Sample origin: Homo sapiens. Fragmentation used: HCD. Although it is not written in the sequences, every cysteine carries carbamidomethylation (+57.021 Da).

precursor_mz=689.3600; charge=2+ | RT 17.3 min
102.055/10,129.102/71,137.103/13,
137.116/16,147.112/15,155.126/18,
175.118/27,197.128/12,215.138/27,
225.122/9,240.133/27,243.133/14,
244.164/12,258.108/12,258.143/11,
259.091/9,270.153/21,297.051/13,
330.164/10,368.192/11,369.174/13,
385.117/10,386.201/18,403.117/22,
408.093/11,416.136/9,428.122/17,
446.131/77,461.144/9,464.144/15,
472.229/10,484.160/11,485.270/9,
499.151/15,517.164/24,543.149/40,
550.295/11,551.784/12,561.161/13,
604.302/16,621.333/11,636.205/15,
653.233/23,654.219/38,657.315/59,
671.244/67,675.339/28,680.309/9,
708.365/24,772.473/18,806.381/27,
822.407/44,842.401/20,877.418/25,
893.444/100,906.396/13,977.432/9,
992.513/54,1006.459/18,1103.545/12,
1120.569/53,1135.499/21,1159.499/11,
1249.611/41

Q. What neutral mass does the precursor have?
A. Neutral mass = 2 × (m/z − 1.00728) = 1376.705 Da.

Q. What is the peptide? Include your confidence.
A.
* KEQVANSAFVER (secure, 99%)

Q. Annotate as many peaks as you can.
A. {"893.444": "y8", "992.513": "y9", "1120.569": "y10", "822.407": "y7", "1249.611": "y11", "175.118": "y1", "240.133": "b2-H2O", "708.365": "y6", "386.201": "b3", "604.302": "y5-NH3", "369.174": "b3-NH3", "1103.545": "y10-NH3", "551.784": "y10-H2O++", "368.192": "b3-H2O", "621.333": "y5", "550.295": "y4", "258.143": "b2", "102.055": "imm(E)", "485.270": "b4"}

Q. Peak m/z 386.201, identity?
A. The peak at m/z 386.201 is the ion b3, which here means the first 3 residues (KEQ), charge 1+.

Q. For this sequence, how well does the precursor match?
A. +0.4 ppm, based on a calculated m/z of 689.3597.